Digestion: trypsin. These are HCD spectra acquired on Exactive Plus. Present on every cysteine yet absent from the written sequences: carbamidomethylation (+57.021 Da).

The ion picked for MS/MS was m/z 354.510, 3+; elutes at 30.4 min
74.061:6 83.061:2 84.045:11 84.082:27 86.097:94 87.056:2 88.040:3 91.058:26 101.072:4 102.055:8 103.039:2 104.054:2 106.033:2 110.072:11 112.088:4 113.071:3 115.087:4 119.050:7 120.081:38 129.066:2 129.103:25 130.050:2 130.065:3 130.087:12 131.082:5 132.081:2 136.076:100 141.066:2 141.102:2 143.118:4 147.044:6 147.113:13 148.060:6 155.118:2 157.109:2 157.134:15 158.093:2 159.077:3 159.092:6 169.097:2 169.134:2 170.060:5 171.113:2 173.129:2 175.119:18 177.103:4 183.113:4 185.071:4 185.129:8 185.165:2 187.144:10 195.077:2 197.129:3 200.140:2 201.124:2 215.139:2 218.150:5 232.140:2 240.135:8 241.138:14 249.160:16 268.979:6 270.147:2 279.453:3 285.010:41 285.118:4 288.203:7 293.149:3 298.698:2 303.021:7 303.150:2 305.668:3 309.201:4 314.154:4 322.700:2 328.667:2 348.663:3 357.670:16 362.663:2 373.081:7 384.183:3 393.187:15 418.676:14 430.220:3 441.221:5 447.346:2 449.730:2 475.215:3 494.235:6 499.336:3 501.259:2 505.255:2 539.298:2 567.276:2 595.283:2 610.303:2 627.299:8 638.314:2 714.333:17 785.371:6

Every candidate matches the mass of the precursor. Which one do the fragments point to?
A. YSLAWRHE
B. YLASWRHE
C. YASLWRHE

B, peptide YLASWRHE.

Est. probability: 99%
Peak assignments: immonium E-H2O (84.045), immonium L/I (86.097), immonium E (102.055), immonium H (110.072), immonium R-NH3 (112.088), y1-H2O (130.050), immonium Y (136.076), y1 (148.060), immonium W (159.092), a2 (249.160), y2 (285.118), y4(2+) (314.154), y5-H2O(2+) (348.663), y5(2+) (357.670), y6-H2O(2+) (384.183), y6(2+) (393.187), int SWR (430.220), y3 (441.221), y7(2+) (449.730), int ASWR (501.259), int SWRH (567.276), y4 (627.299), y5 (714.333), y6 (785.371)